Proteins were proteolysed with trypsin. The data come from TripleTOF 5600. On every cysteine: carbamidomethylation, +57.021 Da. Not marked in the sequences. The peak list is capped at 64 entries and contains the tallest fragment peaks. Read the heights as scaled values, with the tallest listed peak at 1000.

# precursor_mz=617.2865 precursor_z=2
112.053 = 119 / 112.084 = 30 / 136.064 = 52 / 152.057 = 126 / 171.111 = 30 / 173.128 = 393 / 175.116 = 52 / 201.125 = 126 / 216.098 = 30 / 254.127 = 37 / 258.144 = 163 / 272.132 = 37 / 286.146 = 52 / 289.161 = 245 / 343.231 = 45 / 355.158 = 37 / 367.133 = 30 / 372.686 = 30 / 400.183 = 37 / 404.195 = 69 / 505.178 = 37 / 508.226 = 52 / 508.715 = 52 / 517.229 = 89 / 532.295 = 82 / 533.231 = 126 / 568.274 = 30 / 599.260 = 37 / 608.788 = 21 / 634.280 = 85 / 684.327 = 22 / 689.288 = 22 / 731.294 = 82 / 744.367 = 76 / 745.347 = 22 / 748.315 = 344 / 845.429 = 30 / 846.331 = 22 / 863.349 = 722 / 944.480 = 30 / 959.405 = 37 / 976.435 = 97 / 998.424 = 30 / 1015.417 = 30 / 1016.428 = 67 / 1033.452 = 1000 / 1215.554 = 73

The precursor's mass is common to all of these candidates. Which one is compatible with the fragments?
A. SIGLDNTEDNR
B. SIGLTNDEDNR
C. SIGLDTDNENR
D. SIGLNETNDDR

Best fit: A
Matches among the b and y ions: 12 for A, 10 for B, 9 for C and 7 for D.

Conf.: almost certain, 99%
Peak annotations: 171.111 (internal IG) | 173.128 (a2) | 175.116 (y1) | 201.125 (b2) | 216.098 (internal NT) | 258.144 (b3) | 272.132 (y2-17) | 289.161 (y2) | 400.183 (internal GLDN) | 404.195 (y3) | 508.226 (y9-18(2+)) | 508.715 (y9-17(2+)) | 517.229 (y9(2+)) | 533.231 (y4) | 634.280 (y5) | 684.327 (b7-17) | 731.294 (y6-17) | 748.315 (y6) | 846.331 (y7-17) | 863.349 (y7) | 959.405 (y8-17) | 976.435 (y8) | 1016.428 (y9-17) | 1033.452 (y9)